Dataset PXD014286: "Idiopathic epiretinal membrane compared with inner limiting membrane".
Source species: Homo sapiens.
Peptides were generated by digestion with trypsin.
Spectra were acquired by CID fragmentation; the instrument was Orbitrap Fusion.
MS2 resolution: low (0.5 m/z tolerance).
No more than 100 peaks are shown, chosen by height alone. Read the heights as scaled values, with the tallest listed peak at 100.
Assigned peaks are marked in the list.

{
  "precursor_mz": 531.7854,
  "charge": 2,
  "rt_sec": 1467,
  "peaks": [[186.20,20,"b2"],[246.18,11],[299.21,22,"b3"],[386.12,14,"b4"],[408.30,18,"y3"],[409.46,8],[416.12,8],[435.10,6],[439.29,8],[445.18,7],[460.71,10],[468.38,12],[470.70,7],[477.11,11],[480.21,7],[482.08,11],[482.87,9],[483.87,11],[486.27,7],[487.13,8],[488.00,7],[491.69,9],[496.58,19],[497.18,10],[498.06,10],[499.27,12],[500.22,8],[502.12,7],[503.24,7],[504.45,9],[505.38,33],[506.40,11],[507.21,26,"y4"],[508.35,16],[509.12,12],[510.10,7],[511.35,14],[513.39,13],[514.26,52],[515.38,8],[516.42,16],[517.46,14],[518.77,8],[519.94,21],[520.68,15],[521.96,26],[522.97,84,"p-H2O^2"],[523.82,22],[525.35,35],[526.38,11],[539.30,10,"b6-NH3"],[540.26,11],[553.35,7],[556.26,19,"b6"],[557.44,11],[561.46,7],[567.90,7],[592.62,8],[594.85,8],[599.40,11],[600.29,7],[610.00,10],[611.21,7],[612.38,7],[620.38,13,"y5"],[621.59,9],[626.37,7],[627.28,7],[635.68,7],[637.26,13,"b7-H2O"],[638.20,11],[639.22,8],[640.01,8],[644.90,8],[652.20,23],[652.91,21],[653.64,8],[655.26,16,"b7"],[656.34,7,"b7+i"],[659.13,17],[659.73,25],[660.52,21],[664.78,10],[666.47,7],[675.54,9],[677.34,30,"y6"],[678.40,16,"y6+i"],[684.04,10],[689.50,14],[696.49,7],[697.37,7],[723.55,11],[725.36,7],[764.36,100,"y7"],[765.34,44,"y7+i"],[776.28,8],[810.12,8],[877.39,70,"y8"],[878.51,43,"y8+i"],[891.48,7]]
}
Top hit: GQLSGIVC(cam)TK (confidence 99%)
Modifications: carbamidomethylation on C8
Formula: C44H79N13O15S
Explained intensity: 37%
Bonds covered: 6 of 9
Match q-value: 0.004
From protein: Fibrillin-1 (FBN1, P35555)
Residues: 197-206
Organism: Homo sapiens
Observed mass: 1061.556 Da
Order not fixed by the main ion series: G1-Q2, C8-K10